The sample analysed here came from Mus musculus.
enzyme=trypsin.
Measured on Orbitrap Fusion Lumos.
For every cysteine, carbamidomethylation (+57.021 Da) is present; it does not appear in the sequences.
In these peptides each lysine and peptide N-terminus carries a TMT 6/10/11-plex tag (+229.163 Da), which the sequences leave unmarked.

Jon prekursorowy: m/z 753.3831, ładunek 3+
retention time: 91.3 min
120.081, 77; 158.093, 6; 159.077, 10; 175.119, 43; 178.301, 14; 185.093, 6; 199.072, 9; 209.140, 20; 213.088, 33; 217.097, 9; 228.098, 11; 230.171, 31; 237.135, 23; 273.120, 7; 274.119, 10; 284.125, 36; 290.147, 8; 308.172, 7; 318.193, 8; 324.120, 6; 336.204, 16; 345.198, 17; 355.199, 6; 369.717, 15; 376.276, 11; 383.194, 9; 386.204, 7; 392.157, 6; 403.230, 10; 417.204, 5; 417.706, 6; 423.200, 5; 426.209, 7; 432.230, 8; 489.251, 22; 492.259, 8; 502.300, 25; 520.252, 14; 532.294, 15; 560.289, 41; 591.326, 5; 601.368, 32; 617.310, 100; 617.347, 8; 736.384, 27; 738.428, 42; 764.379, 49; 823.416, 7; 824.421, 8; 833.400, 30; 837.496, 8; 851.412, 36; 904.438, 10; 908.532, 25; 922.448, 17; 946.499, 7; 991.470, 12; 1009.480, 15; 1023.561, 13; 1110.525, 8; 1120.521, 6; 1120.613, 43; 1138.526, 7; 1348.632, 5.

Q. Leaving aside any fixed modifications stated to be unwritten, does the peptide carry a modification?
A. Negative.

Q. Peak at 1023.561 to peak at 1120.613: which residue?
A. The distance between the peaks is 97.052, which fits the residue mass of proline (P), 97.053.

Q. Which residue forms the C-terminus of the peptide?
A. Arginine, i.e. R.

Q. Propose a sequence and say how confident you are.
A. DSGAGFSASEPDAVHVVLDR 0.99

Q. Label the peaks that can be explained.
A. 120.08: imm F, 158.09: y1-17, 159.08: internal SA, 175.12: y1, 185.09: internal PD-28, 209.14: internal VH-28, 213.09: internal PD, 230.17: intact tag, 237.14: internal VH, 273.12: y2-17, 284.13: internal PDA, 290.15: y2, 308.17: internal AVH, 336.20: internal VHV, 345.20: b1, 369.72: y6(2+), 383.19: internal PDAV, 386.20: y3-17, 403.23: y3, 423.20: internal DAVH, 432.23: b2, 489.25: b3, 502.30: y4, 520.25: internal PDAVH, 532.29: a4, 560.29: b4, 601.37: y5, 617.31: b5, 736.38: a6, 738.43: y6, 764.38: b6, 823.42: a7, 833.40: b7-18, 837.50: y7, 851.41: b7, 904.44: b8-18, 908.53: y8, 922.45: b8, 991.47: b9-18, 1009.48: b9, 1023.56: y9, 1110.53: a10, 1120.52: b10-18, 1120.61: y10, 1138.53: b10